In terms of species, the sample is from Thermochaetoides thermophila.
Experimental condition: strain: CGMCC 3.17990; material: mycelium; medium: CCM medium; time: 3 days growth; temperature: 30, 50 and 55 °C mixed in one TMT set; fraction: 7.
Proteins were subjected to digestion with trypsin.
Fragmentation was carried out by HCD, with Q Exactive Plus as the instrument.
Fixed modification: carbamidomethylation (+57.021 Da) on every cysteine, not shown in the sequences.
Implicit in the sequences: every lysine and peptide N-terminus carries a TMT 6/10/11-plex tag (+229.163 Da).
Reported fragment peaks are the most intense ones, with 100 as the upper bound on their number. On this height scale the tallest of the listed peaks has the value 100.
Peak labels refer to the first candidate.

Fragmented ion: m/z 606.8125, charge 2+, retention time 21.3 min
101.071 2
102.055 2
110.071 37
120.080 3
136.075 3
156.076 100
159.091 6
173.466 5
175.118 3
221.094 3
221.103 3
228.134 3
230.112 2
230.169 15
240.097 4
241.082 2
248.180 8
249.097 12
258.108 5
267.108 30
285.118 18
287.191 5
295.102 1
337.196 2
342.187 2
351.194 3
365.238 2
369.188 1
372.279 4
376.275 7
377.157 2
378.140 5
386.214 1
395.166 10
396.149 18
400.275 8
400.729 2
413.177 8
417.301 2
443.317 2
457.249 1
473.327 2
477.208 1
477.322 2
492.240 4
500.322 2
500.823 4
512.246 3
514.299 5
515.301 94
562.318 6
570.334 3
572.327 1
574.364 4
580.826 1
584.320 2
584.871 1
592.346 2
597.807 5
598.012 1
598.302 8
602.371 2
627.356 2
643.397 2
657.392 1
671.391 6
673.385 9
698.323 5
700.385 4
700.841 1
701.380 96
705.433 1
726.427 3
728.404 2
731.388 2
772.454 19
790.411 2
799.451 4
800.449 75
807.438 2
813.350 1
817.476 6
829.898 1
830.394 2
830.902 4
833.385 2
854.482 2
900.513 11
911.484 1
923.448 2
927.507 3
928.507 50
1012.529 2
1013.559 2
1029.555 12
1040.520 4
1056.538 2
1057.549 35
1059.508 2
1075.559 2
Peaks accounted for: 101.071 imm Q, 102.055 imm E, 110.071 imm H, 156.076 y1, 159.091 imm W, 228.134 int VQ, 230.112 int QE-CO, 230.169 whole tag, 240.097 int QE-H2O, 258.108 int QE, 267.108 y2-H2O, 285.118 y2, 287.191 b1, 372.279 a2, 395.166 y3-H2O, 396.149 y3-NH3, 400.275 b2, 413.177 y3, 512.246 y4, 515.301 b3, 597.807 prec-H2O++, 598.302 prec-NH3++, 673.385 a4, 698.323 y5, 701.380 b4, 772.454 a5, 800.449 b5, 813.350 y6, 900.513 a6, 911.484 b6-NH3, 928.507 b6, 1029.555 a7, 1040.520 b7-NH3, 1057.549 b7
Candidates, best first:
1) GIDWVQEH (99%)
Chemical formula: C52[13C]4H82N13[15N]O16
Theoretical neutral mass: 1211.6138 Da
Share of listed intensity explained: 79%
Bond coverage: 7 of 7
Source protein: Uncharacterized protein (CTHT_0035080, G0S6P1)
Position in protein: 63-70
Residues the ladder does not order: none